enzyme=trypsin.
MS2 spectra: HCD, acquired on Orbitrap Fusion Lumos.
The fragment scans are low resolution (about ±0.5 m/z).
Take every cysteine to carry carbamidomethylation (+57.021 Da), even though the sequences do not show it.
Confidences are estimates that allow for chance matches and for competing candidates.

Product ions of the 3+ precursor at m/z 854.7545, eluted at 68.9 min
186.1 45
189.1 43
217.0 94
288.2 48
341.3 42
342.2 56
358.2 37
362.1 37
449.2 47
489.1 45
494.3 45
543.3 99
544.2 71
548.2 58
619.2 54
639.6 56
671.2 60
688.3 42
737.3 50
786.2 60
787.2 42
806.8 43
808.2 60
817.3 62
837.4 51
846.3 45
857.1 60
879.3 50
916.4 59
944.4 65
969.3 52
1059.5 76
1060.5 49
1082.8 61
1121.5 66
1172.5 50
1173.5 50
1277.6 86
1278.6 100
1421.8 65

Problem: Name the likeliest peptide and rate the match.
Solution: RLAFAEEVMDDILDSADQPLTGR
Estimated confidence: 99%

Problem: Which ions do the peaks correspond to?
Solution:
ion	m/z
b3	341.3
y5	543.3
b11^2+	639.6
y6	671.2
b6	688.3
y7	786.2
b7	817.3
b8	916.4
y9	944.4
y10	1059.5
y10 13C	1060.5
y11	1172.5
b11	1277.6

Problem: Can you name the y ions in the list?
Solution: y5, y6, y7, y9, y10 and y11.

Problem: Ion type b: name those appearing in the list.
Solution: b3, b6, b7, b8 and b11.

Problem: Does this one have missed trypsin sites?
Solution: Number missed: 1, directly after R1.

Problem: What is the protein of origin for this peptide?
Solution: DNA-directed RNA polymerase, mitochondrial (POLRMT, O00411, Homo sapiens), residues 860 to 882.